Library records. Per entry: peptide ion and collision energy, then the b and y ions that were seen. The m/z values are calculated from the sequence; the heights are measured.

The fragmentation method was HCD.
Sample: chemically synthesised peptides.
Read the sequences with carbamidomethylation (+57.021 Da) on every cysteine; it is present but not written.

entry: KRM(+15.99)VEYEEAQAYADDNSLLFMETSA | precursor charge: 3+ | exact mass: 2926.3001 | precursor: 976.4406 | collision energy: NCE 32
#m/z (Th)	rel_int [%]	annotation
177.087	100	y2
278.135	45	y3
330.679	5	b5^2+
407.177	12	y4
531.307	5	b4
538.218	6	y5
541.253	18	b8^2+
576.771	29	b9^2+
640.801	45	b10^2+
660.350	17	b5
676.319	52	b11^2+
757.851	19	b12^2+
793.369	17	b13^2+
823.413	13	b6
850.883	14	b14^2+
908.396	19	b15^2+
952.456	12	b7
965.418	17	b16^2+
1008.934	60	b17^2+
1065.476	60	b18^2+
1081.498	11	b8
1122.018	49	b19^2+
1152.535	13	b9
1195.552	18	b20^2+
1280.594	8	b10

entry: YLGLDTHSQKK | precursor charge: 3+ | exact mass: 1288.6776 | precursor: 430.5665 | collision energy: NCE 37
#m/z (Th)	rel_int [%]	annotation
147.113	73	y1
275.208	45	y2
277.155	18	b2
314.182	27	y5^2+
364.706	36	y6^2+
403.266	18	y3
422.220	36	y7^2+
478.762	18	y8^2+
490.298	100	y4
507.272	45	y9^2+
627.357	55	y5
728.405	55	y6
843.432	82	y7
1013.537	18	y9

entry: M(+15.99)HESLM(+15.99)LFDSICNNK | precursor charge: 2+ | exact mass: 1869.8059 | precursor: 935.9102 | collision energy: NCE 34
#m/z (Th)	rel_int [%]	annotation
147.113	16	y1
261.156	28	y2
285.102	100	b2
375.199	25	y3
414.144	55	b3
501.176	35	b4
535.229	74	y4
614.260	21	b5
648.313	15	y5
735.345	41	y6
761.296	19	b6
850.372	25	y7
874.380	14	b7
997.441	25	y8
1021.448	5	b8
1110.525	15	y9
1136.475	4	b9
1223.507	4	b10
1257.560	5	y10
1370.644	3	y11
1457.676	3	y12